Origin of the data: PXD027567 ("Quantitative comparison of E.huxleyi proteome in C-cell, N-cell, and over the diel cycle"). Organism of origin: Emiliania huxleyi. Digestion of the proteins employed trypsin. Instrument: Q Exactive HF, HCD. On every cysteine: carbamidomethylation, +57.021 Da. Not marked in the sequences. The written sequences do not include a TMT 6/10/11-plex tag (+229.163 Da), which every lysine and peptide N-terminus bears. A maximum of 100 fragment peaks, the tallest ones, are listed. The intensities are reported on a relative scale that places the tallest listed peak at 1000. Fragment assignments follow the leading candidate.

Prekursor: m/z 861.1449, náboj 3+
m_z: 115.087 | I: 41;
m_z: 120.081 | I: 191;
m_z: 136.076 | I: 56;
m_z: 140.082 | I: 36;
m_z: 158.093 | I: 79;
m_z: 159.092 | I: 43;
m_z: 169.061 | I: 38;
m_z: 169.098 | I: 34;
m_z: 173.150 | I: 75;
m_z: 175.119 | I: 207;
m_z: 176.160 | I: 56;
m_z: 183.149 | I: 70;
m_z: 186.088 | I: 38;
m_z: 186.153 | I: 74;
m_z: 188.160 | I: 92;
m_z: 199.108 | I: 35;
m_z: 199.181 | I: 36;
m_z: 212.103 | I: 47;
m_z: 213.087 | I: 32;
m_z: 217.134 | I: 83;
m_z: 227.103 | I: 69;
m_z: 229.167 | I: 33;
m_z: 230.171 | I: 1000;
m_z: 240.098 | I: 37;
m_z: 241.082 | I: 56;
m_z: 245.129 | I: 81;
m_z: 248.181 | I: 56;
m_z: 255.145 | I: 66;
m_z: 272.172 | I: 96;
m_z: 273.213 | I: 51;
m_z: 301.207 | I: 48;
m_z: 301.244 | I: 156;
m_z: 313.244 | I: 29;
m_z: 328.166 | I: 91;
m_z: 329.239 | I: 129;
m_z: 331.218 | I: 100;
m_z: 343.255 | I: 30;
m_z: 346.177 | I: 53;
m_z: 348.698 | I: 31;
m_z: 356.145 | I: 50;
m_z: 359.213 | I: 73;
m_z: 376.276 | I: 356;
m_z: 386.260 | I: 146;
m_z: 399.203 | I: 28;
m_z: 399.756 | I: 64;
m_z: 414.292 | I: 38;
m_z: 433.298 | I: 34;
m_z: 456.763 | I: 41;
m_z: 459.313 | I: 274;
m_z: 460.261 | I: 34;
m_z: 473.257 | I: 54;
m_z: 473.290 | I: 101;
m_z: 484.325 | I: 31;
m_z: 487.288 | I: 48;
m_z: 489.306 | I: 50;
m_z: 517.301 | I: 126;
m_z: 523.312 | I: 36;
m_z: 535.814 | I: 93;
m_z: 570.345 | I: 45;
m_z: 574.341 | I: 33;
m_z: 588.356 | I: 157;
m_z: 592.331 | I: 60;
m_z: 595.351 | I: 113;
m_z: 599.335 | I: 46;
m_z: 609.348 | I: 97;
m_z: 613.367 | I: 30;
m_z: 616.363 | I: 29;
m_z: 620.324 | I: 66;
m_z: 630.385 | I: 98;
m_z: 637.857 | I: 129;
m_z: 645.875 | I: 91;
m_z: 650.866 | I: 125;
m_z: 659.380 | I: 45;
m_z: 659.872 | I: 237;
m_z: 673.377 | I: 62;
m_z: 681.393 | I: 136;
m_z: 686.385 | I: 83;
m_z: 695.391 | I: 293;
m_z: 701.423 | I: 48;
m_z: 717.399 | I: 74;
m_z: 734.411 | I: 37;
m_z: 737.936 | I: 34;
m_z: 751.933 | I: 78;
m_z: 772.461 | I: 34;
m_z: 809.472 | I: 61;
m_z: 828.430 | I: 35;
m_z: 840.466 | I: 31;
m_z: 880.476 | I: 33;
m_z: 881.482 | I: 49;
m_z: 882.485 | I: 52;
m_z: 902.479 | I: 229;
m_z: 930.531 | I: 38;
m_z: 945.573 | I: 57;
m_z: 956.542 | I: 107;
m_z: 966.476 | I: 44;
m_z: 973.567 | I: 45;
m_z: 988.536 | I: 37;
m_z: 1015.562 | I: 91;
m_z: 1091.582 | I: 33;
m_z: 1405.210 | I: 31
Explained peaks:
- 120.081: immonium F
- 230.171: intact tag
- 328.166: internal-PFT-H2O
- 331.218: b1
- 346.177: internal-PFT
- 348.698: b4-NH3++
- 376.276: y1
- 459.313: y2-CH4SO
- 460.261: b2
- 487.288: b6++
- 523.312: y2
- 535.814: b7++
- 588.356: y3-CH4SO
- 599.335: b3-NH3
- 609.348: b8++
- 616.363: b3
- 650.866: b9-H2O++
- 659.872: b9++
- 686.385: b10-H2O++
- 695.391: b10++
- 717.399: y4-CH4SO
- 751.933: b11++
- 809.472: b5-NH3
- 902.479: y6-CH4SO
- 945.573: a6
- 956.542: b6-NH3
- 966.476: y6
- 973.567: b6
- 1015.562: y7-CH4SO
Likeliest peptide: TERPIFPFTAIIGQEEM(ox)K
Match confidence: near certain, 99%
Modifications: oxidation on M17 | Calculated monoisotopic mass: 2580.4027 Da | Precursor error: +3.9 ppm | Explained intensity: 49% | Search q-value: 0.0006 | From protein: Mg-protoporphyrin IX chelatase (chlI, Q4G388) | Protein positions: 10-27 | Residues whose order the peaks leave open: P4-F6, G13-E16